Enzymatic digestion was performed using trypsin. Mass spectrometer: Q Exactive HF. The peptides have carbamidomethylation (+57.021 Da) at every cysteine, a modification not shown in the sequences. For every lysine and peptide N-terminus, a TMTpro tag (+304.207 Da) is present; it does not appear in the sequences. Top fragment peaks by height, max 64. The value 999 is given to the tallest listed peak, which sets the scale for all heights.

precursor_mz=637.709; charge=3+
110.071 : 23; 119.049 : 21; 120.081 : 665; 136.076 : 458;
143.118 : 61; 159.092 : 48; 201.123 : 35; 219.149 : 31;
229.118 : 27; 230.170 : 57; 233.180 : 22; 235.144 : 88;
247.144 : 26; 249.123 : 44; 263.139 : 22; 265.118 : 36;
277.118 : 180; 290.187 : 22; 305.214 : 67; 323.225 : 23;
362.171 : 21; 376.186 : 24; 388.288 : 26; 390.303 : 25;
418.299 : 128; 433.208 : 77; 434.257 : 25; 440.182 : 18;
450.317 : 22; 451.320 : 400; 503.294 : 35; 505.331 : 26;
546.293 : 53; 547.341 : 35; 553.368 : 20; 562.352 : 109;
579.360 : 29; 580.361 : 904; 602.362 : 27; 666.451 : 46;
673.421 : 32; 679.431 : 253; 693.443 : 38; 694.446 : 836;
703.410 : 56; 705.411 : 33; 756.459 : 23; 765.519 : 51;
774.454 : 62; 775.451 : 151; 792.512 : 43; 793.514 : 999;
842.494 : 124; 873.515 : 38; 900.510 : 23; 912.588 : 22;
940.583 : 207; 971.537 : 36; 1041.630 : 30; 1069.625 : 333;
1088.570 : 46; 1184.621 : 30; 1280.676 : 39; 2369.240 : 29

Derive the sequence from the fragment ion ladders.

Precursor: m/z 637.709; charge: 3+; neutral mass: 1910.105 Da.

y series, C-terminal residue first, counted from water plus a proton (19.018):
y1 451.320: +432.302 = K(+304.21)
y2 580.361: +129.041 = E
y3 679.431: +99.070 = V
y4 842.494: +163.063 = Y
y5 971.537: +129.043 = E
From the final y ion to the full peptide (MH+): 939.58 = a gap that this step does not resolve

b fragments, read from the N-terminus, starting with one proton (1.007):
b1 418.299: +417.292 = L/I with the terminal +304.21
b3 694.446: +276.147 = possibly L/I + Y
b4 793.514: +99.068 = V
b5 940.583: +147.069 = F
b6 1069.625: +129.042 = E

Together the steps give L<gap 276.147>VFEYVEK, with each open stretch written as its mass. L stands for leucine or isoleucine, which have the same mass.

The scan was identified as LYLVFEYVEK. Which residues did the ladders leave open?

YL accounts for the 276.147 gap (calc. 276.147).
The peptide's calculated mass is 1910.105 Da.

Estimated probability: 0.99
What each peak is:
  451.320 y1
  580.361 y2
  679.431 y3
  842.494 y4
  971.537 y5
  418.299 b1
  694.446 b3
  793.514 b4
  940.583 b5
  1069.625 b6
  562.352 y2-H2O
  390.303 a1
  553.368 a2
  666.451 a3
  765.519 a4
  912.588 a5
  1041.630 a6
  201.123 int. VE-CO
  219.149 int. VF-CO
  229.118 int. VE
  235.144 int. YV-CO
  247.144 int. VF
  249.123 int. FE-CO
  263.139 int. YV
  277.118 int. FE
  376.186 int. VFE
  440.182 int. FEY
  120.081 F immonium
  136.076 Y immonium
  305.214 whole tag